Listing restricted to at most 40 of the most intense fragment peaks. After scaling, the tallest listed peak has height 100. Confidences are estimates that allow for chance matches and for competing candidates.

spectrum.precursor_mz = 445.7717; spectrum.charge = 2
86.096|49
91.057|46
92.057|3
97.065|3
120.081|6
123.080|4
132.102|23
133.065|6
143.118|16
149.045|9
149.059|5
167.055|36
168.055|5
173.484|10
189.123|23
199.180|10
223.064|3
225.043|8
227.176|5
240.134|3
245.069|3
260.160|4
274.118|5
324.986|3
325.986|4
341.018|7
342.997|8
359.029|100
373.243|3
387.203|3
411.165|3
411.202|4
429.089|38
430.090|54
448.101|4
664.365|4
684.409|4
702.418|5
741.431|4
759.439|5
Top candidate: LLFGSLAGL
Chance of being right: 0.90
Other candidates: GLSFILAGL (0.05)
More than one sequence is compatible with the scan.
Chemical formula: C43H71N9O11
Calculated mass: 889.5273 Da
Precursor error: +1.7 ppm
Neutral mass: 889.529 Da
Order taken from the database: F3-S5
Peak annotations under the best match:
ion	m/z
imm L/I	86.096
y1	132.102
y2	189.123
a2	199.180
imm F	120.081
b2	227.176
b7	702.418
b8	759.439
y3	260.160
y7	664.365
b8-H2O	741.431
b7-H2O	684.409
y4	373.243

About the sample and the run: The biological material was derived from Homo sapiens. The sample: run type: fraction series; strain: SK-N-MC expressing HLA-A*02:01; material: cells; health: Ewing sarcoma; treatment: interferon gamma; dose: 100 IU/mL; time: 24 h; extract: HLA class I peptides (bb7.2 immunoprecipitation); fraction: 3. The peptides went into the measurement without being digested by a protease. Instrument: Orbitrap Fusion; fragmentation: HCD.